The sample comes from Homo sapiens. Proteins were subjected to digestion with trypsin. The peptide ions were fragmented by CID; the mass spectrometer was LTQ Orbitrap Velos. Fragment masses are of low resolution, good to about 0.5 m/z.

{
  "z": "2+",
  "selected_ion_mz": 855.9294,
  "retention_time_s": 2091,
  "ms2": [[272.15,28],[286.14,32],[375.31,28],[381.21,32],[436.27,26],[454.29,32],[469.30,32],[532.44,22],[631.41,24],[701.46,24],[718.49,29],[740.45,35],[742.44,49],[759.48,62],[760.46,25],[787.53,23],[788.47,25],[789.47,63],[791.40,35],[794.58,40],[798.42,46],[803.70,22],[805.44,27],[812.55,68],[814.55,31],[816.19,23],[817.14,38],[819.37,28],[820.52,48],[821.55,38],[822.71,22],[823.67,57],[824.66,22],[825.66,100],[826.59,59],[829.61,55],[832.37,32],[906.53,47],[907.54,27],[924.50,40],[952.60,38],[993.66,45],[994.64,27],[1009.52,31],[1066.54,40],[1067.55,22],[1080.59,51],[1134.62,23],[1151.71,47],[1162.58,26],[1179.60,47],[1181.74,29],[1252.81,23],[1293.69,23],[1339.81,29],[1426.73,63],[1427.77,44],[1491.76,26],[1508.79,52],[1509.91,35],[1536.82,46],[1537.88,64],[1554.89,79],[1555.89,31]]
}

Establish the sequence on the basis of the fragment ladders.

Precursor: m/z 855.9294; charge: 2+; neutral mass: 1709.844 Da.

Reading from the C-terminal end, the y series starts at water plus a proton (19.018):
y ion 532.44: +513.42 = a gap of unknown composition
y ion 759.48: +227.04 = a gap that may be A + R, or K/Q + V, or L/I + N (this step gives no order)
y ion 906.53: +147.05 = F
y ion 993.66: +87.13 = S
y ion 1080.59: +86.93 = S
y ion 1181.74: +101.15 = T
y ion 1252.81: +71.07 = A
y ion 1339.81: +87.00 = S
y ion 1426.73: +86.92 = S
y ion 1554.89: +128.16 = K/Q
Last y ion to whole peptide (MH+): 155.96 = R

b ladder, starting at 1.007 for a proton, read from the N-terminus:
b ion 631.41: +630.40 = a gap of unknown composition
b ion 718.49: +87.08 = S
b ion 805.44: +86.95 = S
b ion 952.60: +147.16 = F
b ion 1009.52: +56.92 = G
b ion 1066.54: +57.02 = G
b ion 1179.60: +113.06 = L/I
b ion 1293.69: +114.09 = a gap consistent with N, or G + G
b ion 1536.82: +243.13 = a gap that may be D + K/Q, or E + N, or G + W, or R + S (this step gives no order)
From the last b ion up to MH+ less water: 156.02 = R

Together the steps give R(K/Q)SSATSSFGGL<gap 114.09><gap 243.13>R, with each open stretch written as its mass. Each L may be isoleucine.

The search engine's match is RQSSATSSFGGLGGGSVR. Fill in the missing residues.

GG accounts for the 114.09 gap (calc. 114.043).
GSV accounts for the 243.13 gap (calc. 243.122).
Calculated mass 1709.845 Da; observed 1709.844 Da.

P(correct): 99%
Peak assignments: 532.44 y6 | 631.41 b6 | 701.46 b7-NH3 | 718.49 b7 | 759.48 y9 | 760.46 y9 13C | 787.53 b8-H2O | 788.47 b8-NH3 | 805.44 b8 | 906.53 y10 | 907.54 y10 13C | 952.60 b9 | 993.66 y11 | 994.64 y11 13C | 1009.52 b10 | 1066.54 b11 | 1067.55 b11 13C | 1080.59 y12 | 1162.58 b12-NH3 | 1179.60 b12 | 1181.74 y13 | 1252.81 y14 | 1293.69 b14 | 1339.81 y15 | 1426.73 y16 | 1427.77 y16 13C | 1536.82 b17 | 1554.89 y17 | 1555.89 y17 13C